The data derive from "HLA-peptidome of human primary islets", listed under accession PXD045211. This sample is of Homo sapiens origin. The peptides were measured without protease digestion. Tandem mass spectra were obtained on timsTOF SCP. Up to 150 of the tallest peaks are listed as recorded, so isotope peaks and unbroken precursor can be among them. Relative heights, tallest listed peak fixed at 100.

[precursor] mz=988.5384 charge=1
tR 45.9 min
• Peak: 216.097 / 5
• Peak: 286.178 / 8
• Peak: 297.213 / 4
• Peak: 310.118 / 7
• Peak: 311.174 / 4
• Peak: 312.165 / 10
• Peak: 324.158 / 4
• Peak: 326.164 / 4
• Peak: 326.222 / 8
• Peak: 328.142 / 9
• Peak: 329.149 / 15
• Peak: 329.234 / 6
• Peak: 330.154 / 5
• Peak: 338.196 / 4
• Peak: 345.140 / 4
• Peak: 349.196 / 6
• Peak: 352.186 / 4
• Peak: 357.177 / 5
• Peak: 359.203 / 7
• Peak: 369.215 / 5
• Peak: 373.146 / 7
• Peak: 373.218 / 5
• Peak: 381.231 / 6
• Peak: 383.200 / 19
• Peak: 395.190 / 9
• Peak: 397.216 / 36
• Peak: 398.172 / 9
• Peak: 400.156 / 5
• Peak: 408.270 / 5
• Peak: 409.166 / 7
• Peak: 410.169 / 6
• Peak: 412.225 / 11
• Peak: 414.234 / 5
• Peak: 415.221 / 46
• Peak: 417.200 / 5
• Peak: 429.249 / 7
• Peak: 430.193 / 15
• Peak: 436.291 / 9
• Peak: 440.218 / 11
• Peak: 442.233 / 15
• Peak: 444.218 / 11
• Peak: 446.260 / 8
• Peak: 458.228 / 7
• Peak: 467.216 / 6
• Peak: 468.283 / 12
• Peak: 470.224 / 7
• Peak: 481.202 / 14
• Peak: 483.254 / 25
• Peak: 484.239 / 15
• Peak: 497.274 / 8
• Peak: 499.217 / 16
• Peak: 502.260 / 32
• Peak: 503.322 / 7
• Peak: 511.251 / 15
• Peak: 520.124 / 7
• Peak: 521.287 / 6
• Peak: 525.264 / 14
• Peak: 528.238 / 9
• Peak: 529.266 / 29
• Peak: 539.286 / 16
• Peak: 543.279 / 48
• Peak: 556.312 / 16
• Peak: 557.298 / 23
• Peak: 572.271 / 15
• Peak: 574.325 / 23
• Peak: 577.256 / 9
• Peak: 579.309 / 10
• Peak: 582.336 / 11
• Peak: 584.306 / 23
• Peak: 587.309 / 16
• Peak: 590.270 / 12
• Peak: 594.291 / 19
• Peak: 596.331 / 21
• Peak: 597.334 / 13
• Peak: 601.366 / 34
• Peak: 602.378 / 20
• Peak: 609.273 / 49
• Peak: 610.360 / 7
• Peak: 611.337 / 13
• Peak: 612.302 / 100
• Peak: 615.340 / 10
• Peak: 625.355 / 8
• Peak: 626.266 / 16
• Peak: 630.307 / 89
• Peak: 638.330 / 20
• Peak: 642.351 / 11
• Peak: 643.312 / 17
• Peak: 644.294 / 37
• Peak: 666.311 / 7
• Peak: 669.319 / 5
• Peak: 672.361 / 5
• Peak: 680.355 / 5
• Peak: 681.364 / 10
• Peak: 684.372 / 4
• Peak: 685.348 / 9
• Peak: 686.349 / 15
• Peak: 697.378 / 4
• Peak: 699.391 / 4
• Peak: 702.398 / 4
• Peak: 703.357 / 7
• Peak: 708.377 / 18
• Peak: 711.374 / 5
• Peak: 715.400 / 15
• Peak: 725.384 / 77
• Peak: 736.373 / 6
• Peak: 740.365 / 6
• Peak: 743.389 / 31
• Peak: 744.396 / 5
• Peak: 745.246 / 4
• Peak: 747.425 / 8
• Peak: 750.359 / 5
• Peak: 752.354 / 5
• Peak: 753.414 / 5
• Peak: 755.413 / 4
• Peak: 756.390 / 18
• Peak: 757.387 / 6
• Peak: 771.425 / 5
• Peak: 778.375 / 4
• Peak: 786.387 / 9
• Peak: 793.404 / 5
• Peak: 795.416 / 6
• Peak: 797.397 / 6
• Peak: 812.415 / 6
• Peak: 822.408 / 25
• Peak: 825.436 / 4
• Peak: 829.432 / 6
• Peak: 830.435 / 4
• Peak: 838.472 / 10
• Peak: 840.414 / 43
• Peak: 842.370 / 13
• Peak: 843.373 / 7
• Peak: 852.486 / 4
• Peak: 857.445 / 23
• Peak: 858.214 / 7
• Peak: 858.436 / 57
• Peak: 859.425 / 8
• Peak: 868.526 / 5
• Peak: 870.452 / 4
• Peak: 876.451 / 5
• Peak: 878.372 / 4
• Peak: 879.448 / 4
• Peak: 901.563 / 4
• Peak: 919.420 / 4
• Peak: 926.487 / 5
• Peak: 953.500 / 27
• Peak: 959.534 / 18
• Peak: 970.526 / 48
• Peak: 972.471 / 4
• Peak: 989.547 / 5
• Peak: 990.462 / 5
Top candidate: TLAEQSLNI
How sure: confident
Not ruled out: none close
PTMs: none | Source protein: Microtubule-actin cross-linking factor 1, isoforms 6/7 (MACF1, O94854) | Species: Homo sapiens | Precursor neutral mass: 987.531 Da | Stretches of unproven order: T1-A3
Assignments: 446.26 = y4+ | 574.33 = y5+ | 703.36 = y6+ | 286.18 = b3+ | 415.22 = b4+ | 543.28 = b5+ | 630.31 = b6+ | 743.39 = b7+ | 857.45 = b8+ | 429.25 = y4-NH3+ | 556.31 = y5-H2O+ | 557.30 = y5-NH3+ | 685.35 = y6-H2O+ | 686.35 = y6-NH3+ | 756.39 = y7-H2O+ | 870.45 = y8-NH3+ | 397.22 = b4-H2O+ | 525.26 = b5-H2O+ | 612.30 = b6-H2O+ | 725.38 = b7-H2O+ | 840.41 = b8-NH3+ | 715.40 = a7+ | 970.53 = precursor-H2O+ | 329.15 = int. AEQ | 345.14 = int. EQS | 442.23 = int. LAEQ | 458.23 = int. EQSL | 330.15 = int. AEQ isotope | 744.40 = b7+ isotope | 757.39 = y7-H2O+ isotope